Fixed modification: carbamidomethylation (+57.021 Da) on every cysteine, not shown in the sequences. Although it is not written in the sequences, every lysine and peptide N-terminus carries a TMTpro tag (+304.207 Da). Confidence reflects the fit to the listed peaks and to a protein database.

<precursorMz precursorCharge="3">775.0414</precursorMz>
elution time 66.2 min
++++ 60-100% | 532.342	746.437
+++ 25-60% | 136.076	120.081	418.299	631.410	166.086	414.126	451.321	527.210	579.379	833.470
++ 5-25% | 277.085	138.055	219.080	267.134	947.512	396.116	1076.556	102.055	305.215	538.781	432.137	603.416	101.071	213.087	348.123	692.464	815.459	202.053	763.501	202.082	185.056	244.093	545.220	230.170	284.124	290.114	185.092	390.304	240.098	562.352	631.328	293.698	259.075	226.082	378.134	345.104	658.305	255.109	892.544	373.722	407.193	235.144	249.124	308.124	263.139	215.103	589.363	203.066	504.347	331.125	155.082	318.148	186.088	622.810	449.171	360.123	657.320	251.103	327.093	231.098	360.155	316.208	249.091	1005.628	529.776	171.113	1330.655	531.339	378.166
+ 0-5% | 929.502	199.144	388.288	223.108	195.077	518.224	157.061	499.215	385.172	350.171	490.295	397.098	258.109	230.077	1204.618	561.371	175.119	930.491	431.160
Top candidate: LNVDSNEQGSYVVAM[+15.9949]ETF
Reliability: very high
Molecular formula: C94[13C]7H156N22[15N]2O36S
Precursor mass error: +0.6 ppm
Share of listed intensity explained: 66%
Bonds covered: 10 of 17
Precursor neutral mass: 2322.102 Da
Assignments: {"immonium Q": 101.071, "immonium E": 102.055, "immonium F": 120.081, "immonium Y": 136.076, "y1+": 166.086, "int. VA": 171.113, "int. DS-H2O": 185.056, "int. QG": 186.088, "int. VV": 199.144, "int. SN": 202.082, "int. DS": 203.066, "int. ET-H2O": 213.087, "int. VD": 215.103, "int. AM[+15.9949]": 219.080, "int. SY-CO": 223.108, "int. NE-H2O": 226.082, "int. ET": 231.098, "int. YV-CO": 235.144, "int. EQ-H2O": 240.098, "int. NE": 244.093, "int. M[+15.9949]E-CO": 249.091, "y2-H2O+": 249.124, "int. SY": 251.103, "int. EQ": 258.109, "int. M[+15.9949]E-H2O": 259.075, "int. YV": 263.139, "y2+": 267.134, "int. M[+15.9949]E": 277.085, "int. GSY-H2O": 290.114, "whole tag": 305.215, "int. GSY": 308.124, "int. VAM[+15.9949]": 318.148, "int. SNE": 331.125, "int. AM[+15.9949]E": 348.123, "int. SYV": 350.171, "int. M[+15.9949]ET-H2O": 360.123, "int. M[+15.9949]ET": 378.134, "y3-H2O+": 378.166, "a1+": 390.304, "int. GSYV": 407.193, "b1+": 418.299, "int. AM[+15.9949]ET": 449.171, "a2+": 504.347, "b2+": 532.342, "a3+": 603.416, "b3+": 631.410, "b4+": 746.437, "b5-H2O+": 815.459, "b5+": 833.470, "b6-H2O+": 929.502, "b6-NH3+": 930.491, "b6+": 947.512, "b7+": 1076.556, "b8+": 1204.618, "b10-H2O+": 1330.655}

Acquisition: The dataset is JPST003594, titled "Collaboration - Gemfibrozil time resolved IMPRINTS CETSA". Biological source: Homo sapiens. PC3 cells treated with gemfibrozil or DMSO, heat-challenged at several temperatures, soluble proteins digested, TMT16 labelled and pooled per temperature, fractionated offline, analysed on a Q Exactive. Sample details: strain: PC3; fraction: 5. Protease: trypsin. Spectra were recorded on Q Exactive using HCD fragmentation.